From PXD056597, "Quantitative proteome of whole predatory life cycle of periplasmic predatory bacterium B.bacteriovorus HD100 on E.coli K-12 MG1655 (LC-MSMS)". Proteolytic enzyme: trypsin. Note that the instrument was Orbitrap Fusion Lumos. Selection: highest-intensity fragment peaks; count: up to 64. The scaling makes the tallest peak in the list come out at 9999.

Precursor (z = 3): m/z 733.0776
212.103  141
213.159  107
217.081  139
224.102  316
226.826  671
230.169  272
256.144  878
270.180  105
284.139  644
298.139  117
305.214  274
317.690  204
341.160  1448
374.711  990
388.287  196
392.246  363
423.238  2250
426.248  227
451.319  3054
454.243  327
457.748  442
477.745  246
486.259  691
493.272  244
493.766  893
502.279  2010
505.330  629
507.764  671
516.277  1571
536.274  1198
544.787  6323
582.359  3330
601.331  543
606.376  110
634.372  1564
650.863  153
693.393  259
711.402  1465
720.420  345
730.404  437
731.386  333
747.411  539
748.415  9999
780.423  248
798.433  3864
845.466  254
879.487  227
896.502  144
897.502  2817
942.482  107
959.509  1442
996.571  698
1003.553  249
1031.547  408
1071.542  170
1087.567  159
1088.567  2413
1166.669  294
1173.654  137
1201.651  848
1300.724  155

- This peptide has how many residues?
  Residue count: 14.

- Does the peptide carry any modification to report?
  Yes. Mods: a TMTpro tag on the N-terminus and a TMTpro tag on K14.

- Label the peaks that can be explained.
  451.319 -> y1 +K[TMTpro], 582.359 -> y2 +M, 711.402 -> y3 +E, 798.433 -> y4 +S, 897.502 -> y5 +V, 996.571 -> y6 +V, 1166.669 -> y8 +GL, 392.246 -> b1 +[TMTpro]-S, 505.330 -> b2 +L, 634.372 -> b3 +E, 748.415 -> b4 +N, 845.466 -> b5 +P, 1031.547 -> b6 +W, 1088.567 -> b7 +G, 1201.651 -> b8 +L, 1300.724 -> b9 +V, 693.393 -> y3-H2O, 780.423 -> y4-H2O, 879.487 -> y5-H2O, 730.404 -> b4-H2O, 731.386 -> b4-NH3, 1071.542 -> b7-NH3, 606.376 -> a3, 720.420 -> a4, 1003.553 -> a6, 1173.654 -> a8, 212.103 -> internal NP, 213.159 -> internal LV, 217.081 -> internal SE, 256.144 -> internal PW-CO, 270.180 -> internal GLV, 284.139 -> internal PW, 341.160 -> internal PWG, 454.243 -> internal PWGL, 305.214 -> cleaved tag

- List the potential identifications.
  {"[TMTpro]-SLENPWGLVVSEMK[TMTpro]": 0.99}

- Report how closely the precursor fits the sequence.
  Theory gives m/z 733.0776; the error is then 0.0 ppm.

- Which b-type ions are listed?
  b1, b2, b3, b4, b5, b6, b7, b8 and b9.

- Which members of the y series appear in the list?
  y1, y2, y3, y4, y5, y6 and y8.

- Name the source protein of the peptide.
  Uncharacterized protein (Bd1260, Q6MNJ3), residues 157 to 170.